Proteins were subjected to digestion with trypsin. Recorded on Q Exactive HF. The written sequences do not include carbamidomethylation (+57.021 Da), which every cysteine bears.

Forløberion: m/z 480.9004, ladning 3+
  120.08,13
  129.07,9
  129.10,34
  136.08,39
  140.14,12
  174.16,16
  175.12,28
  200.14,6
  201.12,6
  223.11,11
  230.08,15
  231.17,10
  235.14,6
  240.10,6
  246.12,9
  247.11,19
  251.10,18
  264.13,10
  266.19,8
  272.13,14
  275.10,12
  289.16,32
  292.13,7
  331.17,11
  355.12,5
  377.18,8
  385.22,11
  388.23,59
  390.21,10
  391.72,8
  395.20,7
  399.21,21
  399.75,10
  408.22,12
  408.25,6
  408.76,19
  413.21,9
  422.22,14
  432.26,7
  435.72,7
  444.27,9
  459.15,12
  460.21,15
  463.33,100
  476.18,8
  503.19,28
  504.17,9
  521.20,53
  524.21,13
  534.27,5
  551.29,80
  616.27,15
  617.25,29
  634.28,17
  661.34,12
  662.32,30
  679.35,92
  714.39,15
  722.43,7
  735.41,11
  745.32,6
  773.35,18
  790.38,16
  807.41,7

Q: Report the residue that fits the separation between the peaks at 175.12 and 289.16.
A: Spacing 114.04 -> asparagine (N), residue mass 114.04.

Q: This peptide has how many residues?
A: Residues: 11.

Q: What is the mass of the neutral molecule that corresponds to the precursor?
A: 1439.679 Da [(m/z − 1.00728) × 3].

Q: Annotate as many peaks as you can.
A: Y immonium 136.08 | y1 175.12 | int DN 230.08 | a2 264.13 | y2-NH3 272.13 | b2-NH3 275.10 | y2 289.16 | b2 292.13 | y3 388.23 | b4-H2O 503.19 | b4-NH3 504.17 | b4 521.20 | y4-NH3 534.27 | y4 551.29 | b5-H2O 616.27 | b5-NH3 617.25 | b5 634.28 | y5-NH3 662.32 | y5 679.35 | b6-NH3 745.32 | y6-NH3 790.38 | y6 807.41

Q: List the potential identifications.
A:
1) QYDNLQQYVNR | firm

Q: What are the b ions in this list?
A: b2, b4 and b5.

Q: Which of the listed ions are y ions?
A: y1, y2, y3, y4, y5 and y6.